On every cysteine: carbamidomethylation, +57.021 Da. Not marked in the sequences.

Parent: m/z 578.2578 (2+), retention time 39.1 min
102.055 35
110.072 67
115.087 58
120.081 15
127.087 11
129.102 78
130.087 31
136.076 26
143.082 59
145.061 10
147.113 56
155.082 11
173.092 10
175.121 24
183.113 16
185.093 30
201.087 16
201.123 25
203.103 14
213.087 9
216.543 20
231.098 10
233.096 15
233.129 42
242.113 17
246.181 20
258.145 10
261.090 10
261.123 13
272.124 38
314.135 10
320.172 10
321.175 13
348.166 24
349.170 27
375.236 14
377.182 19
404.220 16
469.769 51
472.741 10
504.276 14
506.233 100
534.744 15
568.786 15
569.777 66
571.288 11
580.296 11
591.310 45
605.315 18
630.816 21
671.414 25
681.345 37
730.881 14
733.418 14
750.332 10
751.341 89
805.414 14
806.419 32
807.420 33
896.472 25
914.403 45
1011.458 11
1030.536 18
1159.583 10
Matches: {"SGPYCSESIR": 0.99}
Mods: only the fixed ones
Molecular formula: C47H74N14O18S
Monoisotopic mass: 1154.5026 Da
Explained intensity: 26%
Bonds covered: 8 of 9
From protein: Lysosomal Pro-X carboxypeptidase (Prcp, Q7TMR0)
Protein positions: 227-236
Taxon: Mus musculus
Annotated peaks:
102.055 35 immonium E
110.072 67 unknown
115.087 58 unknown
120.081 15 unknown
127.087 11 unknown
129.102 78 unknown
130.087 31 unknown
136.076 26 immonium Y
143.082 59 unknown
145.061 10 b2+
147.113 56 unknown
155.082 11 unknown
173.092 10 unknown
175.121 24 y1+
183.113 16 unknown
185.093 30 unknown
201.087 16 unknown
201.123 25 unknown
203.103 14 unknown
213.087 9 unknown
216.543 20 unknown
231.098 10 unknown
233.096 15 unknown
233.129 42 unknown
242.113 17 b3+
246.181 20 unknown
258.145 10 unknown
261.090 10 unknown
261.123 13 unknown
272.124 38 unknown
314.135 10 unknown
320.172 10 unknown
321.175 13 unknown
348.166 24 unknown
349.170 27 unknown
375.236 14 y3+
377.182 19 unknown
404.220 16 unknown
469.769 51 unknown
472.741 10 unknown
504.276 14 y4+
506.233 100 y8++
534.744 15 y9++
568.786 15 unknown
569.777 66 unknown
571.288 11 unknown
580.296 11 unknown
591.310 45 y5+
605.315 18 unknown
630.816 21 unknown
671.414 25 unknown
681.345 37 unknown
730.881 14 unknown
733.418 14 unknown
750.332 10 unknown
751.341 89 y6+
805.414 14 unknown
806.419 32 unknown
807.420 33 unknown
896.472 25 unknown
914.403 45 y7+
1011.458 11 y8+
1030.536 18 unknown
1159.583 10 unknown

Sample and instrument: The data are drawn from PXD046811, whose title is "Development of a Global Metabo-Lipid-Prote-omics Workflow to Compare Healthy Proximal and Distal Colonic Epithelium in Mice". Taxonomy: Mus musculus. Sample conditions: genotype: wild type; health: healthy. Enzyme: trypsin. Spectra were acquired by HCD fragmentation; the instrument was Q Exactive HF-X.